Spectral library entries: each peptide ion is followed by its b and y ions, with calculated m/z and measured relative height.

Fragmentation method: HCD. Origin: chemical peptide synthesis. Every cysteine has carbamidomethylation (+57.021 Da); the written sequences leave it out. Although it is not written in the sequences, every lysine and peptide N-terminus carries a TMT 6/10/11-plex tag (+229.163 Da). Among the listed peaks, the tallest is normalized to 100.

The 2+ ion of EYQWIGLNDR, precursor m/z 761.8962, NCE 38
175.119 100 y(1)+
290.146 7 y(2)+
359.213 62 b(1)+
404.189 6 y(3)+
517.273 5 y(4)+
522.276 33 b(2)+
574.294 28 y(5)+
650.335 86 b(3)+
687.378 20 y(6)+
836.414 57 b(4)+
873.458 22 y(7)+
949.498 23 b(5)+
1001.516 15 y(8)+
1006.520 29 b(6)+
1119.604 4 b(7)+
1164.580 32 y(9)+
1348.673 17 b(9)+

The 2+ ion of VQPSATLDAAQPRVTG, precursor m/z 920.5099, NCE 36
329.239 100 b(1)+
432.257 1 y(4)+
457.297 86 b(2)+
529.309 21 y(5)+
554.350 2 b(3)+
641.382 7 b(4)+
657.368 3 y(6)+
712.419 9 b(5)+
728.405 5 y(7)+
782.936 4 b(13)++
799.442 77 y(8)+
813.467 8 b(6)+
914.469 6 y(9)+
926.551 3 b(7)+
1027.553 5 y(10)+
1041.578 18 b(8)+
1112.615 4 b(9)+
1128.601 4 y(11)+
1183.652 6 b(10)+
1199.638 4 y(12)+
1286.670 5 y(13)+
1311.711 5 b(11)+
1383.723 29 y(14)+
1511.781 6 y(15)+

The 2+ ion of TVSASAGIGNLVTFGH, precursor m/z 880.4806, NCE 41
156.077 100 y(1)+
213.098 59 y(2)+
331.218 20 b(1)+
360.167 14 y(3)+
430.286 24 b(2)+
461.214 12 y(4)+
517.318 20 b(3)+
560.283 2 y(5)+
588.355 20 b(4)+
675.387 31 b(5)+
746.425 20 b(6)+
803.446 83 b(7)+
916.530 15 b(8)+
973.552 16 b(9)+
1087.594 24 b(10)+
1200.679 4 b(11)+

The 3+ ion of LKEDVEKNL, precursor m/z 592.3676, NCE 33
343.254 6 b(1)+
350.760 5 b(2)++
415.281 14 b(3)++
472.794 100 b(4)++
522.329 9 b(5)++
586.850 11 b(6)++
603.403 12 y(3)+
716.924 5 y(8)++
732.445 6 y(4)+
765.479 2 b(7)++
831.514 23 y(5)+
944.582 1 b(4)+
946.541 4 y(6)+
1075.583 1 y(7)+

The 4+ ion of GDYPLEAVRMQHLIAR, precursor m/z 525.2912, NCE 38
175.119 22 y(1)+
246.156 6 y(2)+
305.195 3 y(5)++
359.240 13 y(3)+
398.901 3 y(10)+++
402.219 53 b(2)+
472.324 12 y(4)+
562.329 14 y(9)++
565.282 100 b(3)+
597.848 33 y(10)++
609.383 6 y(5)+
615.838 4 b(9)++
662.369 72 y(11)++
718.911 36 y(12)++
745.387 14 b(11)++
767.438 9 y(13)++
775.419 7 b(5)+
868.482 3 y(7)+
904.461 3 b(6)+

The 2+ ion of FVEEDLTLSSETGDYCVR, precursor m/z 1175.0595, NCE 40
175.119 41 y(1)+
274.187 8 y(2)+
377.239 80 b(1)+
434.218 6 y(3)+
476.307 29 b(2)+
597.281 100 y(4)+
605.350 33 b(3)+
712.308 4 y(5)+
734.392 17 b(4)+
769.330 6 y(6)+
849.419 74 b(5)+
870.377 16 y(7)+
962.503 20 b(6)+
999.420 3 y(8)+
1063.551 17 b(7)+
1086.452 6 y(9)+
1173.484 10 y(10)+
1176.635 4 b(8)+
1263.667 3 b(9)+
1286.568 9 y(11)+
1387.616 8 y(12)+
1500.700 18 y(13)+
1615.727 2 y(14)+
1744.769 3 y(15)+

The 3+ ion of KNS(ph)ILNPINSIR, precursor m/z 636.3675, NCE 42
175.119 100 y(1)+
288.203 15 y(2)+
294.218 39 b(1)++
350.211 14 y(6)++
351.239 50 b(2)++
375.235 17 y(3)+
489.278 34 y(4)+
587.428 9 b(1)+
602.362 19 y(5)+
604.844 33 b(6)++
699.415 93 y(6)+
701.471 14 b(2)+
813.458 52 y(7)+
926.542 40 y(8)+
1039.626 15 y(9)+

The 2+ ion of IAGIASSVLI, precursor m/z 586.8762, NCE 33
132.102 11 y(1)+
245.186 82 y(2)+
343.254 88 b(1)+
344.254 4 y(3)+
414.291 6 b(2)+
471.313 12 b(3)+
584.397 78 b(4)+
655.434 40 b(5)+
742.466 22 b(6)+
829.498 100 b(7)+
830.498 32 y(9)+
928.567 83 b(8)+
1041.651 8 b(9)+